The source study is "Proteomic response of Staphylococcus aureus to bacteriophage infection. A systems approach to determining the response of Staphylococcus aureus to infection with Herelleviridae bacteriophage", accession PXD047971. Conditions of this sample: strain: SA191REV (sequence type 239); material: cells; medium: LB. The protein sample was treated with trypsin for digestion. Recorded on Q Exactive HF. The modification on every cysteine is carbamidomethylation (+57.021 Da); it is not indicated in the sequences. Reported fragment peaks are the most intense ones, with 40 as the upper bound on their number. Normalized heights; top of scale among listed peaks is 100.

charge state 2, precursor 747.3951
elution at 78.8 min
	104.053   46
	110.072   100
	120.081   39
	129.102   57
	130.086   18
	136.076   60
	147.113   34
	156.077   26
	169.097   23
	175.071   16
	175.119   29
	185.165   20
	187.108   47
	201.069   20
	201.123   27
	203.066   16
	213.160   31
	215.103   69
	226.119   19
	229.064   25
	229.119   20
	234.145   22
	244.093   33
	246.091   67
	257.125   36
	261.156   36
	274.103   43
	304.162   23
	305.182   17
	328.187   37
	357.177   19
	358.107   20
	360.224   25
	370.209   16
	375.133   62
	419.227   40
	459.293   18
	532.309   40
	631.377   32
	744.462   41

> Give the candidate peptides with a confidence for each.
VDTGDYVIVINASK
Reliability: 99%

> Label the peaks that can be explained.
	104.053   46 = n/a
	110.072   100 = n/a
	120.081   39 = n/a
	129.102   57 = y1-18
	130.086   18 = y1-17
	136.076   60 = imm(Y)
	147.113   34 = y1
	156.077   26 = n/a
	169.097   23 = n/a
	175.071   16 = n/a
	175.119   29 = n/a
	185.165   20 = n/a
	187.108   47 = a2
	201.069   20 = n/a
	201.123   27 = n/a
	203.066   16 = n/a
	213.160   31 = n/a
	215.103   69 = b2
	226.119   19 = n/a
	229.064   25 = n/a
	229.119   20 = n/a
	234.145   22 = y2
	244.093   33 = n/a
	246.091   67 = n/a
	257.125   36 = n/a
	261.156   36 = n/a
	274.103   43 = DTG internal
	304.162   23 = n/a
	305.182   17 = y3
	328.187   37 = n/a
	357.177   19 = n/a
	358.107   20 = n/a
	360.224   25 = n/a
	370.209   16 = n/a
	375.133   62 = n/a
	419.227   40 = y4
	459.293   18 = n/a
	532.309   40 = y5
	631.377   32 = y6
	744.462   41 = y7

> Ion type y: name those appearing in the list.
y1, y2, y3, y4, y5, y6 and y7.

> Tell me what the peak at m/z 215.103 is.
mz=215.103; ion=b2; description=the first 2 residues (VD), charge 1+

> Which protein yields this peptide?
Large ribosomal subunit protein uL13 (rplM, Q99S51), residues 49 to 62.